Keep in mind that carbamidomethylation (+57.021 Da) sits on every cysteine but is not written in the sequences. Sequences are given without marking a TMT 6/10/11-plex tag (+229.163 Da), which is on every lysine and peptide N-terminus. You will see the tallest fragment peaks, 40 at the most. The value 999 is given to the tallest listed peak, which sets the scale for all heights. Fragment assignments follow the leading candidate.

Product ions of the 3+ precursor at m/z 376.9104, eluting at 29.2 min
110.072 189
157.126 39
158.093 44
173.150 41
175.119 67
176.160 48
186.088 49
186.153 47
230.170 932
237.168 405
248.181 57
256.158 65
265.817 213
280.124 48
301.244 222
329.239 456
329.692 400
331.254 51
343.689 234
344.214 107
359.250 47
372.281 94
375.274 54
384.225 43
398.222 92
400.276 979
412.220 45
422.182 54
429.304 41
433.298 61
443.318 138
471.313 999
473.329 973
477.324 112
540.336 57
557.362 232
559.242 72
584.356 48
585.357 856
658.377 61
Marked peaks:
- 471.31: b3
- 400.28: b2
- 473.33: y2
- 230.17: cleaved tag
- 585.36: b4
- 329.24: b1
- 237.17: y2^2
- 557.36: a4
- 301.24: a1
- 443.32: a3
- 372.28: a2
- 186.09: int(AN)
- 359.25: y1-NH3
- 158.09: int(AN-CO)
Potential peptides:
* VAANAPK, 99%
Molecular formula: C45[13C]8H91N11[15N]2O13
Matched intensity: 73%
Bond coverage: 5 of 6
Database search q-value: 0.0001

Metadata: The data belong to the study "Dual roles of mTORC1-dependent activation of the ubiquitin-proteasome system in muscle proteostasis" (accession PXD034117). Sample source (organism): Mus musculus. Sample conditions: material: skeletal muscle. The digesting enzyme was trypsin. The spectra were recorded on Q Exactive HF.